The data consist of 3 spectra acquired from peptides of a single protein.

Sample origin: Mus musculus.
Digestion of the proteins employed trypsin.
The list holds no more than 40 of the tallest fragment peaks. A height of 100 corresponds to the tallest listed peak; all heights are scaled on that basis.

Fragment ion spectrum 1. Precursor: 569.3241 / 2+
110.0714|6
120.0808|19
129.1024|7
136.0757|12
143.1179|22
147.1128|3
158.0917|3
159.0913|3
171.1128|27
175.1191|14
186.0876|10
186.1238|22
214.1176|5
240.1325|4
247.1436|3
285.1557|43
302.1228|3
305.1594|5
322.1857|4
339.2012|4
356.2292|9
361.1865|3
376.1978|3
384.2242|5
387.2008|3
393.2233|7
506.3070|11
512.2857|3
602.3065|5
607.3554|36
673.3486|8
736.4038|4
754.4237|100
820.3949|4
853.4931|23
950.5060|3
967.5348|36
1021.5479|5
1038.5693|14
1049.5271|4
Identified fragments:
y1 +R: 175.1191
y2 +F: 322.1857
y3 +A: 393.2233
y4 +L: 506.3070
y5 +T: 607.3554
y6 +F: 754.4237
y7 +V: 853.4931
y8 +N: 967.5348
y9 +A: 1038.5693
b2 +VA: 171.1128
b3 +N: 285.1557
b4 +V: 384.2242
y1-17: 158.0917
y2-17: 305.1594
y3-17: 376.1978
y8-17: 950.5060
y9-17: 1021.5479
a2: 143.1179
a4: 356.2292
internal AN: 186.0876
internal NV-28: 186.1238
internal NV: 214.1176
internal VF: 247.1436
internal NVF: 361.1865
imm(F): 120.0808
Ranking: {"VANVFTLAFR": 0.99}

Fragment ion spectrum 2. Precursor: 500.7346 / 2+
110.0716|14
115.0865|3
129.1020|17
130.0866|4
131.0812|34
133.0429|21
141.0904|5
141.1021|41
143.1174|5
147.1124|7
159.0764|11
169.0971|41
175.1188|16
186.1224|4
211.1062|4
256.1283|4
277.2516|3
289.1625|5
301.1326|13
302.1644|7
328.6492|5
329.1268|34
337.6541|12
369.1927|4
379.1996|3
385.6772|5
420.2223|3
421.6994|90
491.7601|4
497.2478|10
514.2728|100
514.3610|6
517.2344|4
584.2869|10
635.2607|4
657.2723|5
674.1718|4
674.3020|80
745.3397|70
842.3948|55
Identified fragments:
y1 +R: 175.1188
y2 +N: 289.1625
y4 +PQ: 514.2728
y5 +C(cam): 674.3020
y5^2+: 337.6541
y6 +A: 745.3397
y7 +P: 842.3948
y7^2+: 421.6994
b2 +SA: 159.0764
b3 +P: 256.1283
y4-17: 497.2478
y5-17: 657.2723
a2: 131.0812
internal AP-28: 141.1021
internal AP: 169.0971
internal PAC(cam): 329.1268
imm(C(cam)): 133.0429
Ranking: {"SAPAC(cam)PQNR": 0.99}

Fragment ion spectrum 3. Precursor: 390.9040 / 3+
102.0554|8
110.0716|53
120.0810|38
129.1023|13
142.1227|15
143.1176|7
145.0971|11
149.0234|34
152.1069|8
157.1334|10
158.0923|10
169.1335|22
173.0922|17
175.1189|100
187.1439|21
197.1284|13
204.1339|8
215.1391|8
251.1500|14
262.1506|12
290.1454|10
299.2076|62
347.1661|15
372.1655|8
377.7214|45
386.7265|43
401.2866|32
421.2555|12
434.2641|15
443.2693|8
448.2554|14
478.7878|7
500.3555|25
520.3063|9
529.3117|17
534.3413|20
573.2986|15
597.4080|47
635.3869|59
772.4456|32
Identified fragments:
y1 +R: 175.1189
y3 +FV: 421.2555
y4 +L: 534.3413
y5 +T: 635.3869
y6 +H: 772.4456
y6^2+: 386.7265
y7^2+ +L: 443.2693
y8^2+ +A: 478.7878
y9^2+ +T: 529.3117
b2 +LT: 215.1391
y1-17: 158.0923
y6-18^2+: 377.7214
y7-18^2+: 434.2641
y9-18^2+: 520.3063
b2-18: 197.1284
a2: 187.1439
internal TA-28: 145.0971
internal TA: 173.0922
internal LH: 251.1500
imm(H): 110.0716
imm(F): 120.0810
Ranking: {"LTALHTLFVR": 0.99}

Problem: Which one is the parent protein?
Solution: Eosinophil peroxidase (Epx, P49290).

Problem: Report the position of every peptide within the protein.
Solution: SAPACPQNR (288-296), LTALHTLFVR (385-394), VANVFTLAFR (463-472).

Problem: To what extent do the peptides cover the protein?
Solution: 29 of the 716 residues, or 4%.